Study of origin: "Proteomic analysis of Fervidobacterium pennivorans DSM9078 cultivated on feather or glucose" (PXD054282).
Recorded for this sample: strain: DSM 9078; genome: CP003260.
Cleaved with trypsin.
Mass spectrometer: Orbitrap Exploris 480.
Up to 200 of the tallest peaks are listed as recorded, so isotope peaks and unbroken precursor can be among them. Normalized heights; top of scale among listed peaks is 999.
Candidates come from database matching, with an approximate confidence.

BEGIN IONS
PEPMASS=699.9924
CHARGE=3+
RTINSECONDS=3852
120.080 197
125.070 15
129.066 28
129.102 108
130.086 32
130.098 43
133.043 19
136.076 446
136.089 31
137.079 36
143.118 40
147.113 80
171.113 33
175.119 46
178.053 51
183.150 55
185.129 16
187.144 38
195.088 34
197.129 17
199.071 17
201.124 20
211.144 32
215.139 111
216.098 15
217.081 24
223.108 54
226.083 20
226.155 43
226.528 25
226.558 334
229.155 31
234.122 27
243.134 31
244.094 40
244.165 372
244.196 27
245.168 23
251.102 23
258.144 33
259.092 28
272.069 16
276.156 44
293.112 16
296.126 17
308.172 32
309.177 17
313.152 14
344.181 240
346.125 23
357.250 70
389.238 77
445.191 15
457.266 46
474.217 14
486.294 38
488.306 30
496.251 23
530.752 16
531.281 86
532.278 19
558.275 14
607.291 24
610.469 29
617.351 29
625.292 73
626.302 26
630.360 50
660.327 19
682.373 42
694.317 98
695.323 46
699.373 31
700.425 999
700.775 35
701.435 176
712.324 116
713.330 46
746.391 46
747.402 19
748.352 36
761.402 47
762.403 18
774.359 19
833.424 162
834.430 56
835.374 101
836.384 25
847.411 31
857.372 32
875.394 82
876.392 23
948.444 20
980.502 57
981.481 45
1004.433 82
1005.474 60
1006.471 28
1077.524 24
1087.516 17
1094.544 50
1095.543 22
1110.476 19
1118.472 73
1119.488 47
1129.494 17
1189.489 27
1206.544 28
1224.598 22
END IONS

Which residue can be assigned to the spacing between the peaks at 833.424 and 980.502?
Taking the difference yields 147.078, in agreement with phenylalanine (F), residue mass 147.068.

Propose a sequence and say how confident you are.
HGITSESYENFSEEVLEK - almost certain

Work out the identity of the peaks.
120.080 immonium F; 129.102 y1-H2O; 130.086 y1-NH3; 136.076 immonium Y; 137.079 immonium Y M+1; 147.113 y1; 195.088 b2; 258.144 y2-H2O; 276.156 y2; 308.172 b3; 313.152 b6^2; 346.125 int SEE; 389.238 y3; 445.191 int SEEV; 488.306 y4; 496.251 b5; 607.291 b6-H2O; 617.351 y5; 625.292 b6; 694.317 prec-NH3^3; 712.324 b7; 713.330 b7 M+1; 746.391 y6; 833.424 y7; 834.430 y7 M+1; 857.372 b8-H2O; 875.394 b8; 876.392 b8 M+1; 980.502 y8; 1004.433 b9; 1077.524 y9-NH3; 1094.544 y9; 1095.543 y9 M+1; 1118.472 b10; 1206.544 y10-NH3

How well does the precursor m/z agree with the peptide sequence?
Since the calculated m/z is 699.9919, the error works out to +0.7 ppm.

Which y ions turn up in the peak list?
y1, y2, y3, y4, y5, y6, y7, y8 and y9.